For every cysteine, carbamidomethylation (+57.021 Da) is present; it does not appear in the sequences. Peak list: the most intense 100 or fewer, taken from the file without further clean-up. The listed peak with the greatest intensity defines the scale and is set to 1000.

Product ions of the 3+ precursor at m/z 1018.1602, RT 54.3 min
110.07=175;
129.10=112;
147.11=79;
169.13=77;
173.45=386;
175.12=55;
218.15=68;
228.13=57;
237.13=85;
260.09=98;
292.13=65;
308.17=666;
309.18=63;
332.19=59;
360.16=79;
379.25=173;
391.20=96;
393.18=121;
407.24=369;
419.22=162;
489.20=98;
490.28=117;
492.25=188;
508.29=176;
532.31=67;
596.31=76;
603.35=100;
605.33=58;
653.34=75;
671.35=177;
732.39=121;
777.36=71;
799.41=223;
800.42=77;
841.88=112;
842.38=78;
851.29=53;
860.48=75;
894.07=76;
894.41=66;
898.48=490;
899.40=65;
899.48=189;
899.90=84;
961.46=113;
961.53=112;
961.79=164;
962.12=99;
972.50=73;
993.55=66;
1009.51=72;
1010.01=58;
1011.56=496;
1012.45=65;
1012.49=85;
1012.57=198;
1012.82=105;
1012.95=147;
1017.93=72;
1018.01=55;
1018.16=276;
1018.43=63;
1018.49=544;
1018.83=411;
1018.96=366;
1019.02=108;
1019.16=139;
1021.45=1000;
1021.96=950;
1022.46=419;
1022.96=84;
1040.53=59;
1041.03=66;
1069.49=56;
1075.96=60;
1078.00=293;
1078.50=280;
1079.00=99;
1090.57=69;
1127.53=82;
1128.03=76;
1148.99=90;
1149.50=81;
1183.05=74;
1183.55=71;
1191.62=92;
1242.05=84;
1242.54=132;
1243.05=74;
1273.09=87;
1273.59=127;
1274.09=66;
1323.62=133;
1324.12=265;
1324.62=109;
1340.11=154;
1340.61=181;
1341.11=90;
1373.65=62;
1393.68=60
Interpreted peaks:
* 147.11 = y(1)
* 218.15 = y(2)
* 332.19 = y(3)
* 419.22 = y(4)
* 532.31 = y(5)
* 603.35 = y(6)
* 732.39 = y(7)
* 860.48 = y(8)
* 961.53 = y(9)
* 1090.57 = y(10)
* 1191.62 = y(11)
* 596.31 = y(11)²⁺
* 1393.68 = y(13)
* 777.36 = y(14)²⁺
* 841.88 = y(15)²⁺
* 899.40 = y(16)²⁺
* 1021.45 = y(18)²⁺
* 1078.00 = y(19)²⁺
* 1127.53 = y(20)²⁺
* 1273.09 = y(22)²⁺
* 1323.62 = y(23)²⁺
* 961.46 = y(25)³⁺
* 308.17 = b(3)
* 407.24 = b(4)
* 508.29 = b(5)
* 671.35 = b(6)
* 799.41 = b(7)
* 898.48 = b(8)
* 1011.56 = b(9)
* 129.10 = y(1)-H2O
* 1012.45 = y(18)-H2O²⁺
* 1012.95 = y(18)-NH3²⁺
* 1069.49 = y(19)-NH3²⁺
* 1183.05 = y(21)-NH3²⁺
* 490.28 = b(5)-H2O
* 653.34 = b(6)-H2O
* 993.55 = b(9)-H2O
* 379.25 = a(4)
* 1018.16 = prec³⁺
* 228.13 = internal-QV
* 237.13 = internal-HV
* 292.13 = internal-YQ
* 360.16 = internal-PFD
* 391.20 = internal-YQV
* 393.18 = internal-TYQ
* 489.20 = internal-PFDE
* 492.25 = internal-VTYQ
* 110.07 = immonium H
* 309.18 = b(3) M+1
* 800.42 = b(7) M+1
* 842.38 = y(15)²⁺ M+1
* 899.48 = b(8) M+1
* 899.90 = y(16)²⁺ M+1
* 961.79 = y(25)³⁺ M+1
* 962.12 = y(25)³⁺ M+2
* 1012.57 = b(9) M+1
* 1018.49 = prec³⁺ M+1
* 1018.83 = prec³⁺ M+2
* 1019.16 = prec³⁺ M+3
* 1021.96 = y(18)²⁺ M+1
* 1022.46 = y(18)²⁺ M+2
* 1022.96 = y(18)²⁺ M+3
* 1078.50 = y(19)²⁺ M+1
* 1079.00 = y(19)²⁺ M+2
* 1128.03 = y(20)²⁺ M+1
* 1183.55 = y(21)-NH3²⁺ M+1
* 1273.59 = y(22)²⁺ M+1
* 1274.09 = y(22)²⁺ M+2
* 1324.12 = y(23)²⁺ M+1
* 1324.62 = y(23)²⁺ M+2
Putative peptide: LGHVTYQVIPFDECSDTETKEALSNAK
Assignment confidence: 99%
Runners-up: none close
Modifications: only the fixed ones; Formula: C132H206N34O47S; Calculated mass: 3051.4495 Da; Precursor error: +3.0 ppm; Intensity explained: 80%; Cleavages seen: 23 of 26; From protein: Methyl-accepting chemotaxis protein (SMUL_2132, A0AA86AM73); Residues whose order the peaks leave open: L1-G2, P10-F11, S15-D16

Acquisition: The study's record names Sulfurospirillum multivorans and Sulfurospirillum cavolei NBRC 109482. Experimental condition: material: cells; extract: crude extract, short SDS gel cleanup. Proteolysis was carried out with trypsin. The spectra come from Orbitrap Fusion, and fragmentation was by HCD.